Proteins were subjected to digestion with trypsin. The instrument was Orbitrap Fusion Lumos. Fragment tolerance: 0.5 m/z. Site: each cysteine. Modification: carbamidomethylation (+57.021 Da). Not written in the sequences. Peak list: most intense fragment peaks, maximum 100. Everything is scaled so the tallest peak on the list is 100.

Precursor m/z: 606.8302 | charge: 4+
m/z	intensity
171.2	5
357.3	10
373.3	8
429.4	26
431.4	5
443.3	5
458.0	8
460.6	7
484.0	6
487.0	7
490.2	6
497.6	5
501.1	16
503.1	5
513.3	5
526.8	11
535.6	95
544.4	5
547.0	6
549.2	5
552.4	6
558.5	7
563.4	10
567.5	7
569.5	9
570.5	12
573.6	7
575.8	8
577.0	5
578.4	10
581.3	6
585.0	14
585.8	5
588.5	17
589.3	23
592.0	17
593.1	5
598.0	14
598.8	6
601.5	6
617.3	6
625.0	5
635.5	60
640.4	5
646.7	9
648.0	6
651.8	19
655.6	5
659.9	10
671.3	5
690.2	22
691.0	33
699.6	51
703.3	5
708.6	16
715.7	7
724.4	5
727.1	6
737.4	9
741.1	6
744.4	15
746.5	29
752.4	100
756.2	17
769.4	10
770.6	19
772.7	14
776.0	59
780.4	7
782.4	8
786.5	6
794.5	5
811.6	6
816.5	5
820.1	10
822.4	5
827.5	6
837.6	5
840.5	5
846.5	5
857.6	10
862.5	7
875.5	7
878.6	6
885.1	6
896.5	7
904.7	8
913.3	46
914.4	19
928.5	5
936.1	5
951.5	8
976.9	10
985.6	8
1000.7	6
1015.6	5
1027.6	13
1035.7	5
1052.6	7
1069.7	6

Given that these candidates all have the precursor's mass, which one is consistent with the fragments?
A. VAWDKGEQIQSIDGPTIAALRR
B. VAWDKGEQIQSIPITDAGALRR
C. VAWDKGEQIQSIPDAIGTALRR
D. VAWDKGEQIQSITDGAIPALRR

C = VAWDKGEQIQSIPDAIGTALRR. How many b and y ions does each candidate match? 21 for A, 23 for B, 26 for C and 21 for D.

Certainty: near certain
Identified fragments: y(8) 857.6 | y(8)++ 429.4 | y(10) 1069.7 | y(10)++ 535.6 | y(11)++ 592.0 | y(12)++ 635.5 | y(13)++ 699.6 | y(14)++ 756.2 | y(17)++ 913.3 | y(18)++ 976.9 | y(18)+++ 651.8 | y(20)+++ 752.4 | b(2) 171.2 | b(3) 357.3 | b(9) 1027.6 | b(10)++ 578.4 | b(7)-NH3 or y(7)-NH3 769.4 | b(15)++ or y(15)++ 820.1